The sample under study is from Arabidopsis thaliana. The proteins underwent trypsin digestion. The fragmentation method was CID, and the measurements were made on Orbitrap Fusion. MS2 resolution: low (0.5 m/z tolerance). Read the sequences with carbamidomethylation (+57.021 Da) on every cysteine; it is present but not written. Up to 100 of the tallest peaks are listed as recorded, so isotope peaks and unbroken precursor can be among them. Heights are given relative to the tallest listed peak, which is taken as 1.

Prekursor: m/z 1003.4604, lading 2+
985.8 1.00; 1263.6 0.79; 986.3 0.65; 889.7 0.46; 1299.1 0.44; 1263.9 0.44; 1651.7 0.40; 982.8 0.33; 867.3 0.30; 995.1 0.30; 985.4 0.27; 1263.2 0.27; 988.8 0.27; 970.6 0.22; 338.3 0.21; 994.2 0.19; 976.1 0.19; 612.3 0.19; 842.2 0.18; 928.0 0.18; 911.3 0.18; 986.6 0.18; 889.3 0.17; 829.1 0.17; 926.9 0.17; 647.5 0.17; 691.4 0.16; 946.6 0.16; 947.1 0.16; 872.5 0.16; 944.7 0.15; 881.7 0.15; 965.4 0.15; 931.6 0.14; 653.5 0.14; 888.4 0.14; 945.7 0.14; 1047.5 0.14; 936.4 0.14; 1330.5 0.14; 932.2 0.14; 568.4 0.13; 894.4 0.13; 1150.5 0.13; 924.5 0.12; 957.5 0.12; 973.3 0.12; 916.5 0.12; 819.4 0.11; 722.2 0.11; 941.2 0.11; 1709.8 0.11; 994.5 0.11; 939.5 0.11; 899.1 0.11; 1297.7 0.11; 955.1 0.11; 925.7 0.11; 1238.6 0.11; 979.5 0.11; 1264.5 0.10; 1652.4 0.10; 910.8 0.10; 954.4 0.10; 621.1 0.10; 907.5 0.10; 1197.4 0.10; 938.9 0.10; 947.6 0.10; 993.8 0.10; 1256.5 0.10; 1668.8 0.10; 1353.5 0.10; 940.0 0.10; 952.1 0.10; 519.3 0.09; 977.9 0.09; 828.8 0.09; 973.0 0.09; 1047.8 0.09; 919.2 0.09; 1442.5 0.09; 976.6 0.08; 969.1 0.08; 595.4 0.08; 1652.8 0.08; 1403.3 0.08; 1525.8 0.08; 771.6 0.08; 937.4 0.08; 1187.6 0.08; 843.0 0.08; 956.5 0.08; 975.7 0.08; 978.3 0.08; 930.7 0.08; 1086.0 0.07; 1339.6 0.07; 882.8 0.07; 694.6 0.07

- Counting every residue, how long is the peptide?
  The peptide has 17 residues.

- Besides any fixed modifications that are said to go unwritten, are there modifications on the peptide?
  None.

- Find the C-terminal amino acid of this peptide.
  That is arginine (R).

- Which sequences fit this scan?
  QLLDDASTDIDQHTDYR, confident

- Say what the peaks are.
  691.4: y5, 819.4: y6, 1047.5: y8, 1263.6: y10, 1651.7: y14, 939.5: y16++, 1187.6: b11, 1668.8: b15, 930.7: y16-H2O++, 1297.7: b12-H2O, 338.3: y2 or b3-NH3, 916.5: y7-H2O or b16++, 994.5: prec-H2O++

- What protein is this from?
  Pre-mRNA-processing protein 40C (PRP40C, Q9LT25), residues 531 to 547; it is shared, with other genes numbering 1.

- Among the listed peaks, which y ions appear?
  y5, y6, y8, y10, y14 and y16.